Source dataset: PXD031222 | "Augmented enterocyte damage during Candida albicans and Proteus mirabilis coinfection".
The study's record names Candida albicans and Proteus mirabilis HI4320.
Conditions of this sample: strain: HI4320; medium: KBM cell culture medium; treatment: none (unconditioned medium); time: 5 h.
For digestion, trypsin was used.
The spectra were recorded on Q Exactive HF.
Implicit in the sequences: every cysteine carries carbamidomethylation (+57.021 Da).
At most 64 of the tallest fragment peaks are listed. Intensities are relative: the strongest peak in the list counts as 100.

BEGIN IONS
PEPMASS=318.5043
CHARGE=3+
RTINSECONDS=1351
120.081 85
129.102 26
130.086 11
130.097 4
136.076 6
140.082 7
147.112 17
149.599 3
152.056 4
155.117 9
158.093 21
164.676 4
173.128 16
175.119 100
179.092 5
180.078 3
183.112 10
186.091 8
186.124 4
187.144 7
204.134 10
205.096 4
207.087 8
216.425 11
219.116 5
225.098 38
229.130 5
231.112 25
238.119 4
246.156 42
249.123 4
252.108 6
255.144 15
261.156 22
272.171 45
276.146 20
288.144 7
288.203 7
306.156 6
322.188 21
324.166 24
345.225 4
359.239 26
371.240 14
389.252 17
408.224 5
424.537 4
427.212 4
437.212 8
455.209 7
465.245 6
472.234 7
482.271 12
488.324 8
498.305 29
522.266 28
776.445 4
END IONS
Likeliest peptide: HSVMQVPR
Match confidence: firm
Modifications: none | Chemical formula: C40H68N14O11S | Theoretical neutral mass: 952.4913 Da | Bonds covered: 6 of 7 | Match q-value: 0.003 | Source protein: Large ribosomal subunit protein uL5 (rplE, B4F1J6) | Taxon: Proteus mirabilis
Fragment matches: 175.12 (y1 +R); 272.17 (y2 +P); 371.24 (y3 +V); 186.12 (y3²⁺); 225.10 (b2 +HS); 324.17 (b3 +V); 455.21 (b4 +M); 158.09 (y1-NH3); 255.14 (y2-NH3); 482.27 (y4-NH3); 207.09 (b2-H2O); 306.16 (b3-H2O); 427.21 (a4)